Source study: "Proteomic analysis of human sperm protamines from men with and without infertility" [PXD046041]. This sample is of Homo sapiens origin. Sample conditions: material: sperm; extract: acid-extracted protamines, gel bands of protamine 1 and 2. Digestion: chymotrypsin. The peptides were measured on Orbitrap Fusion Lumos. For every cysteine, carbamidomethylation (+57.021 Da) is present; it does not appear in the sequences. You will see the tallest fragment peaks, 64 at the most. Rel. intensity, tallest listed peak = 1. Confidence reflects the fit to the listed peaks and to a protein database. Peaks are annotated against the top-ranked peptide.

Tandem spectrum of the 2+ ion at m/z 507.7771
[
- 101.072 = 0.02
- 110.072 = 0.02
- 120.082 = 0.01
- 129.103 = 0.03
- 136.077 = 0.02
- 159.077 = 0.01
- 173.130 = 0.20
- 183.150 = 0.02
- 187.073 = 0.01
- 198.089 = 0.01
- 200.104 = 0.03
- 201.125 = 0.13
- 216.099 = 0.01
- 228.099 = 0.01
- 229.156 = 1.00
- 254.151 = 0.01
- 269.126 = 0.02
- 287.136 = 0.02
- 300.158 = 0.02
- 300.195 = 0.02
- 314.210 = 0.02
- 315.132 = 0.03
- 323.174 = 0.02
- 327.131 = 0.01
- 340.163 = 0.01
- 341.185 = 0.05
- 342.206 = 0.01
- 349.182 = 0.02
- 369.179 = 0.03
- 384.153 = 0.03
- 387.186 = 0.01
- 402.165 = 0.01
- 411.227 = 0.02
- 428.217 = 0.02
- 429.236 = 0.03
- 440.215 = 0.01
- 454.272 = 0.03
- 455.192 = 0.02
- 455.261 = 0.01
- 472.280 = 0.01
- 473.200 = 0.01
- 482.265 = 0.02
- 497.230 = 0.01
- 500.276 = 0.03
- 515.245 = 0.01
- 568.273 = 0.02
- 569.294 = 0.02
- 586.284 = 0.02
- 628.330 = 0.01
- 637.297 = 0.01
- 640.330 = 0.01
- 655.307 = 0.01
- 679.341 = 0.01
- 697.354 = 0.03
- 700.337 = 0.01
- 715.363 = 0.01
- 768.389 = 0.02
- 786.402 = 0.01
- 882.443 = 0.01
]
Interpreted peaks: 229.156 = y2 +PL, 300.195 = y3 +A, 201.125 = b2 +SL, 314.210 = b3 +L, 429.236 = b4 +D, 500.276 = b5 +A, 628.330 = b6 +Q, 715.363 = b7 +S, 786.402 = b8 +A, 569.294 = y6-NH3, 411.227 = b4-H2O, 482.265 = b5-H2O, 697.354 = b7-H2O, 768.389 = b8-H2O, 173.130 = a2, 472.280 = a5, 159.077 = internal-SA, 187.073 = internal-DA, 198.089 = internal-QS-H2O, 200.104 = internal-AQ, 216.099 = internal-QS, 269.126 = internal-AQS-H2O, 287.136 = internal-AQS, 300.158 = internal-LDA, 315.132 = internal-DAQ, 342.206 = internal-LLD, 402.165 = internal-DAQS, 428.217 = internal-LDAQ, 101.072 = immonium Q
First choice: SLLDAQSAPL (secure)
Elemental formula: C44H75N11O16
Monoisotopic mass: 1013.5393 Da
Error: +0.3 ppm
Protein match: Beta-lactoglobulin (LGB, P02754)
Neutral mass: 1013.540 Da